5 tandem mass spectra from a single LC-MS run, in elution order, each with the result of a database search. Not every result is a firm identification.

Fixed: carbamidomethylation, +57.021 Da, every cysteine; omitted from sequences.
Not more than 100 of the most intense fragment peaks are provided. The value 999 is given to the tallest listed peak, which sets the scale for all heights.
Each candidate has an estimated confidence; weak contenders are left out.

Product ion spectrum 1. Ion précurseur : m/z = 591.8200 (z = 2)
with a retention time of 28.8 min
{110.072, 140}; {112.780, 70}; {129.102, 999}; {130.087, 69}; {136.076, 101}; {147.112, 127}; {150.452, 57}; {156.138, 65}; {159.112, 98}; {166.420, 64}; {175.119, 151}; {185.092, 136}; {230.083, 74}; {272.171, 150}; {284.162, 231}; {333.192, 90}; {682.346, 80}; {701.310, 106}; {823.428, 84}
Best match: no reliable match

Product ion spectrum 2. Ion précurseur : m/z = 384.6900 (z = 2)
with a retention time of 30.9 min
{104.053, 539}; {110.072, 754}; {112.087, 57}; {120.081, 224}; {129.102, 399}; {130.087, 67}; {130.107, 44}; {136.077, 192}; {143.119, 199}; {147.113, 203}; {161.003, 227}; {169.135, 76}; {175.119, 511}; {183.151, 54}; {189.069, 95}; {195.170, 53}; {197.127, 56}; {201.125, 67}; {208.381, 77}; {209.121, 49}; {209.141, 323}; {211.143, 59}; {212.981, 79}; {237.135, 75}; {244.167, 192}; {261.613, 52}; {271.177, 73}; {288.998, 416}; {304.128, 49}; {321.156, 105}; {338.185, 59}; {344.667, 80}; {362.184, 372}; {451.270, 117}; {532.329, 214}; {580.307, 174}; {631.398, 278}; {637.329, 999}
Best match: MGAQFSK (0.45)
Fragment ions: 147.113 is y1, 580.307 is y5, 637.329 is y6, 189.069 is b2, 129.102 is y1-H2O, 130.087 is y1-NH3, 104.053 is imm M, 120.081 is imm F, 130.107 is y1-H2O 13C

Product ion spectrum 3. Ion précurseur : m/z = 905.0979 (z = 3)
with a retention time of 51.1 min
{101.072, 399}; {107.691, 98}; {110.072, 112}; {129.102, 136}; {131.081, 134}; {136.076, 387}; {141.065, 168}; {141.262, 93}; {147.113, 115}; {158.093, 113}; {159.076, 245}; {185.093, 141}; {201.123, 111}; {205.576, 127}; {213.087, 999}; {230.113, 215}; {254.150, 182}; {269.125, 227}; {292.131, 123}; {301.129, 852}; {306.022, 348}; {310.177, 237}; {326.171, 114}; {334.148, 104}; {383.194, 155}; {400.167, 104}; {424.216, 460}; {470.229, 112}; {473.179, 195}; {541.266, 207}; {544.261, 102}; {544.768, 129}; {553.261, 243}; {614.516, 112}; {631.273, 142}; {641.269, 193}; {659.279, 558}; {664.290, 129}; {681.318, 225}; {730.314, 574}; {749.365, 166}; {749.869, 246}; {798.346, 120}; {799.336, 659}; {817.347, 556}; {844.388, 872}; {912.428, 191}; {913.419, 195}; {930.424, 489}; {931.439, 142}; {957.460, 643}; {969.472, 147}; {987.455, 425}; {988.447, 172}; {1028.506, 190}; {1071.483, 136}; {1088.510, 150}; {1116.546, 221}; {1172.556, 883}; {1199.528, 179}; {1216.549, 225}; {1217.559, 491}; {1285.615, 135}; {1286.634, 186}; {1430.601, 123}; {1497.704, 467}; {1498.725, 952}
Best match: no reliable match

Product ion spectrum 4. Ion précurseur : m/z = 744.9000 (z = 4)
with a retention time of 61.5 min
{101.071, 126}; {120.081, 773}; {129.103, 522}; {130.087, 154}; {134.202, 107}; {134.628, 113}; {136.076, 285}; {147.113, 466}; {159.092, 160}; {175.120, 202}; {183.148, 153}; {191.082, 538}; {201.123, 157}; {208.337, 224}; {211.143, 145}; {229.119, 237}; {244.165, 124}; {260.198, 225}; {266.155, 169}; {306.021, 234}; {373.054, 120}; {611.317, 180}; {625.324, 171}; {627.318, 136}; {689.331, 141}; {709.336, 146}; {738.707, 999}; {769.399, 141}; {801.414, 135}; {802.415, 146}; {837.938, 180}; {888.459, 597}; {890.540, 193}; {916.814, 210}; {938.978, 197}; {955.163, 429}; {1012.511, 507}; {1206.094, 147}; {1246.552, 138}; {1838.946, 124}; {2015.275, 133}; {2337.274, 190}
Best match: no peptide assigned

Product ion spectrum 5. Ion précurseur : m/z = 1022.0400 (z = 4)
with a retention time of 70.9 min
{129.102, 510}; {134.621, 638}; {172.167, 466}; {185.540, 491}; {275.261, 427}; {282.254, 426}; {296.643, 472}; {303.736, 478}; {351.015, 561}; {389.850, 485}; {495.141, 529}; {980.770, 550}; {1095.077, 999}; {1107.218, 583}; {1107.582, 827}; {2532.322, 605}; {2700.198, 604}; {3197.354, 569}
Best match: unidentified

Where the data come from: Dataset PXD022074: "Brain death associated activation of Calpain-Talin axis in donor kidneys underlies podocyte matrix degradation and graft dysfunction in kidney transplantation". The sample originates from Homo sapiens. The peptides come from proteins digested with trypsin. The spectra were recorded on Q Exactive HF.